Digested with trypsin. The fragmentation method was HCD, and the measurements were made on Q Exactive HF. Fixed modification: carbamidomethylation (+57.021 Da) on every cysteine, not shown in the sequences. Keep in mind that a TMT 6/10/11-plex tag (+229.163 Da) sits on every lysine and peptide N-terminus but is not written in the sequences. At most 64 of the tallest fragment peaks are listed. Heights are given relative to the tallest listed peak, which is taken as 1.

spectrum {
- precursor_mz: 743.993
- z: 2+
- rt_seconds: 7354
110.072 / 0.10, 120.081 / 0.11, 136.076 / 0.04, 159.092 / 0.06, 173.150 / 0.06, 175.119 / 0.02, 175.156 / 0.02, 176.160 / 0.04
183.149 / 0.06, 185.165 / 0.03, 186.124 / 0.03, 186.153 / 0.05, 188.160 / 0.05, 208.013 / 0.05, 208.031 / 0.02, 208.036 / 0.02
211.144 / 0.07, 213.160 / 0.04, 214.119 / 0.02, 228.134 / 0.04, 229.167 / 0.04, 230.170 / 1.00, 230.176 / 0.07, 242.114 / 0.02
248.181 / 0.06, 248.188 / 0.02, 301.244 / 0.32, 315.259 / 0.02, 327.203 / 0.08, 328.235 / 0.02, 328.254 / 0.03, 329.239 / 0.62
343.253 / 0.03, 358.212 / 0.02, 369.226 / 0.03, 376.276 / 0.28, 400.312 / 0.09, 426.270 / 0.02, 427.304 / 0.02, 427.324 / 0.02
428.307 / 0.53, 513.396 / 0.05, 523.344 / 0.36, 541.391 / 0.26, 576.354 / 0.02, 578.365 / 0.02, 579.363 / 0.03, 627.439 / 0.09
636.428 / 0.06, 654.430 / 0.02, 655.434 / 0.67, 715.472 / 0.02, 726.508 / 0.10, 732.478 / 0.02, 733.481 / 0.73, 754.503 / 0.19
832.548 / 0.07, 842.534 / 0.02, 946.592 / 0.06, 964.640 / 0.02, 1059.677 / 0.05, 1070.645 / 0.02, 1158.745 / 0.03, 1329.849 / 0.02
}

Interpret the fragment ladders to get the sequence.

Since the precursor at m/z 743.993 has charge 2+, its neutral mass is 1485.971 Da.

Reading the y ions from the C-terminus, with water plus a proton (19.018) as the start:
y1 376.276: +357.258 = K(+229.16)
y2 523.344: +147.068 = F
y3 636.428: +113.084 = L/I
y4 733.481: +97.053 = P
y5 832.548: +99.067 = V
y6 946.592: +114.044 = N
y7 1059.677: +113.085 = L/I
y8 1158.745: +99.068 = V
Delta (MH+ - last y): 328.23 = V with the terminal +229.16

b ions in order from the N-terminus, measured from a proton (1.007):
b1 329.239: +328.232 = V with the terminal +229.16
b2 428.307: +99.068 = V
b3 541.391: +113.084 = L/I
b4 655.434: +114.043 = N
b5 754.503: +99.069 = V
b7 964.640: +210.137 = a gap (could be L/I + P, in either order)
From the last b ion to the whole peptide (MH+ - H2O): 504.33 = a gap (could be F + K(+229.16), in either order)

The spectrum matches VVINVPIFK, whose calculated mass is 1485.969 Da. The masses do not tell L from I, so that choice is not read from the ladders.

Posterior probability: 99%
Peak labels:
* 376.28 = y1
* 523.34 = y2
* 636.43 = y3
* 733.48 = y4
* 832.55 = y5
* 946.59 = y6
* 1059.68 = y7
* 1158.75 = y8
* 329.24 = b1
* 428.31 = b2
* 541.39 = b3
* 655.43 = b4
* 754.50 = b5
* 964.64 = b7
* 715.47 = y4-H2O
* 301.24 = a1
* 400.31 = a2
* 513.40 = a3
* 627.44 = a4
* 726.51 = a5
* 183.15 = internal-PI-CO
* 185.17 = internal-VI-CO
* 186.12 = internal-NV-CO
* 211.14 = internal-PI
* 213.16 = internal-VI
* 214.12 = internal-NV
* 228.13 = internal-IN
* 327.20 = internal-VIN
* 358.21 = internal-PIF
* 426.27 = internal-VINV
* 120.08 = imm. F
* 230.17 = cleaved tag